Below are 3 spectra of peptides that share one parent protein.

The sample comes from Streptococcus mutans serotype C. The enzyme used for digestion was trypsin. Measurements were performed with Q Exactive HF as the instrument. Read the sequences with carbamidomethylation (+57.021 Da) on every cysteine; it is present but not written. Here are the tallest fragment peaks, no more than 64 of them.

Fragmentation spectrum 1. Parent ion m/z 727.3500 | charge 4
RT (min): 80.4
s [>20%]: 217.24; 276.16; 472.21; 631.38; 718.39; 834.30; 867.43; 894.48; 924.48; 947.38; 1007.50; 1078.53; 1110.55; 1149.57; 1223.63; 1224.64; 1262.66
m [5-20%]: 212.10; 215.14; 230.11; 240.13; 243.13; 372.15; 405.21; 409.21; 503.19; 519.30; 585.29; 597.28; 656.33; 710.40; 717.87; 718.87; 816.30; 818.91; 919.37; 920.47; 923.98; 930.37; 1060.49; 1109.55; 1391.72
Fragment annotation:
631.38  y(5)
920.47  y(8)
1007.50  y(9)
1078.53  y(10)
1149.57  y(11)
1262.66  y(12)
1391.72  y(13)
818.91  y(16)(2+)
867.43  y(17)(2+)
923.98  y(18)(2+)
372.15  b(3)
503.19  b(4)
834.30  b(7)
947.38  b(8)
212.10  int(AAS-H2O)
215.14  int(EL-CO)
230.11  int(AAS)
243.13  int(EL)
472.21  int(PSSAE)
924.48  y(18)(2+) iso1
ID: NQEMSDELILPSSAELAASSDSNIEKK
Reliability: good, 90%
Next best: none close

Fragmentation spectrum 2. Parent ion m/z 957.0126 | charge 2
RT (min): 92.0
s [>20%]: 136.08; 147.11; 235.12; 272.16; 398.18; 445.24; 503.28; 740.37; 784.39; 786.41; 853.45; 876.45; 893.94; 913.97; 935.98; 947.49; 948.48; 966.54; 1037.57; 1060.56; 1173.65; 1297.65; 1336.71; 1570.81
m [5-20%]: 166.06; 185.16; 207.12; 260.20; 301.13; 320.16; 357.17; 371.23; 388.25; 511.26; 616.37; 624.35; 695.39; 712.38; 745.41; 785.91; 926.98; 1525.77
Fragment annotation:
147.11  y(1)
260.20  y(2)
388.25  y(3)
503.28  y(4)
616.37  y(5)
745.41  y(6)
876.45  y(7)
947.49  y(8)
1060.56  y(9)
1173.65  y(10)
1336.71  y(11)
1570.81  y(13)
785.91  y(13)(2+)
272.16  b(3)
740.37  b(7)
853.45  b(8)
966.54  b(9)
1037.57  b(10)
1297.65  b(12)
1525.77  b(14)
371.23  y(3)-NH3
712.38  a(7)
207.12  int(PH-CO)
235.12  int(PH)
301.13  int(HY)
357.17  int(LDQ)
398.18  int(PHY)
511.26  int(PHYI)
624.35  int(PHYIL)
136.08  imm Y
ID: TGIAPHYILAMELDQLK
Reliability: firm, 99%
Next best: none close

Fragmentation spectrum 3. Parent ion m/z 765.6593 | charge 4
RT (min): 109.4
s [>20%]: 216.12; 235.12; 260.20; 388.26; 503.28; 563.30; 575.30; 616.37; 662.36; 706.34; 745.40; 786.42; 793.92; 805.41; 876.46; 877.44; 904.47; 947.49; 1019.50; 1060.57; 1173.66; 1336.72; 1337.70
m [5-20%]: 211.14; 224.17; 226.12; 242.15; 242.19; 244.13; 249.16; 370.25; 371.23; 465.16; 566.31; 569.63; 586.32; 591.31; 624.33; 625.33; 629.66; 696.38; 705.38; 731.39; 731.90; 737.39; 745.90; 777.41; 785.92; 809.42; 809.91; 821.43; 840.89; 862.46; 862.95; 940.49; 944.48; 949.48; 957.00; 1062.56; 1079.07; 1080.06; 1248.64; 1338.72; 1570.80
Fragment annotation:
260.20  y(2)
388.26  y(3)
503.28  y(4)
616.37  y(5)
745.40  y(6)
876.46  y(7)
947.49  y(8)
1060.57  y(9)
1173.66  y(10)
1336.72  y(11)
737.39  y(12)(2+)
1570.80  y(13)
785.92  y(13)(2+)
821.43  y(14)(2+)
957.00  y(17)(2+)
242.19  b(2)
591.31  b(5)
706.34  b(6)
805.41  b(7)
904.47  b(8)
1019.50  b(9)
1248.64  b(11)
793.92  b(15)(2+)
862.46  b(16)(2+)
575.30  b(16)(3+)
629.66  b(17)(3+)
370.25  y(3)-H2O
371.23  y(3)-NH3
777.41  y(13)-NH3(2+)
224.17  b(2)-H2O
235.12  int(PH)
242.15  int(QL)
244.13  int(DK)
465.16  int(SFDD)
ID: KLSFDDVVDKTGIAPHYILAMELDQLK
Reliability: firm, 99%
Next best: none close

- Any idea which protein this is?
  Helix-turn-helix domain-containing protein (IGS65_007530, A0AAX1K288).

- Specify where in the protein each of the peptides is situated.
  KLSFDDVVDKTGIAPHYILAMELDQLK (16-42), TGIAPHYILAMELDQLK (26-42), NQEMSDELILPSSAELAASSDSNIEKK (73-99).

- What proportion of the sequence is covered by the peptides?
  Covered: 54 of 325 residues = 17%.